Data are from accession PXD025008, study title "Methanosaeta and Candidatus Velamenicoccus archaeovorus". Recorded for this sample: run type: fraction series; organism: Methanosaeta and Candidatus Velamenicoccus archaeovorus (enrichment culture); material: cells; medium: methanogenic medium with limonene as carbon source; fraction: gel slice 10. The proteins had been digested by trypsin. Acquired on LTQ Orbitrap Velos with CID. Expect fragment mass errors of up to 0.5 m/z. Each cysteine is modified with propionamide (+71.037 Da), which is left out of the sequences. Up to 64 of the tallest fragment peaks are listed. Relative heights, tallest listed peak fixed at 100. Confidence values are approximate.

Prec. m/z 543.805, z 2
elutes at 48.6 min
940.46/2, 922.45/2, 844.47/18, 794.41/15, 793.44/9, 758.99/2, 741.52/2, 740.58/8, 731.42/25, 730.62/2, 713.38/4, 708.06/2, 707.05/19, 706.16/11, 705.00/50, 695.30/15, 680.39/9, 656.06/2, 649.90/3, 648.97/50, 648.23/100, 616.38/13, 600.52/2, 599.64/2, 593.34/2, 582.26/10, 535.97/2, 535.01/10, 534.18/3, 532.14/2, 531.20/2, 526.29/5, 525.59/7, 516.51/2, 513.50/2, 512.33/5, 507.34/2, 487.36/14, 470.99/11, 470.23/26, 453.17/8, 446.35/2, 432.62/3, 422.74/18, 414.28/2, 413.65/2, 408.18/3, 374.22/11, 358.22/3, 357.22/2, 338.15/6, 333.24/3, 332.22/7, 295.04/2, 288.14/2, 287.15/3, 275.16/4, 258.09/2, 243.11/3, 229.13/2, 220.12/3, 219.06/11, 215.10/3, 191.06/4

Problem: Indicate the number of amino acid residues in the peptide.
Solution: A total of 9 residues.

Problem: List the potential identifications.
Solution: EILDEIVQK
Confidence: confident, 99%

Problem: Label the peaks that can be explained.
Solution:
215.10 → a2
243.11 → b2
275.16 → y2
338.15 → b3-18
374.22 → y3
422.74 → y7^2+
453.17 → b4-18
470.23 → y4-17 or y8-18^2+
487.36 → y4
535.01 → prec-18^2+
582.26 → b5-18
616.38 → y5
695.30 → b6-18
731.42 → y6
794.41 → b7-18
844.47 → y7
922.45 → b8-18
940.46 → b8